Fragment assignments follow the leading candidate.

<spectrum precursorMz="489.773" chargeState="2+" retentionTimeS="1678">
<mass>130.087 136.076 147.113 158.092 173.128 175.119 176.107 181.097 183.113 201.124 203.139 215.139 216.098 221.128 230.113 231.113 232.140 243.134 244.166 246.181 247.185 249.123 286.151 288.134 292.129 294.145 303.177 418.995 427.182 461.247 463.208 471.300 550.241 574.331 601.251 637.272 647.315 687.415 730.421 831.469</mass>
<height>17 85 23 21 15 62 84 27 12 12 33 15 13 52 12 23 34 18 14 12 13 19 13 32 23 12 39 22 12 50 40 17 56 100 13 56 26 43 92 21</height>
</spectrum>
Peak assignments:
158.092 y1-NH3
175.119 y1
221.128 a2
231.113 b2-H2O
232.140 y2
249.123 b2
288.134 b3-H2O
461.247 y4
574.331 y5
730.421 y7
831.469 y8
Assignment: FTGVITQGR
Confidence in the match: 0.99
Mods: none
Bond coverage: 6 of 8
Order taken from the database: G3-V4, T6-Q7

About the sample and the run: Organism(s): Equus caballus. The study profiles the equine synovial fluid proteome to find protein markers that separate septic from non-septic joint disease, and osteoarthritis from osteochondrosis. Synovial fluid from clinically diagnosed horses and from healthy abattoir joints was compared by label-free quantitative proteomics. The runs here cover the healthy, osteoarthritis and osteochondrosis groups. Digestion of the proteins employed trypsin. Spectra from Q Exactive.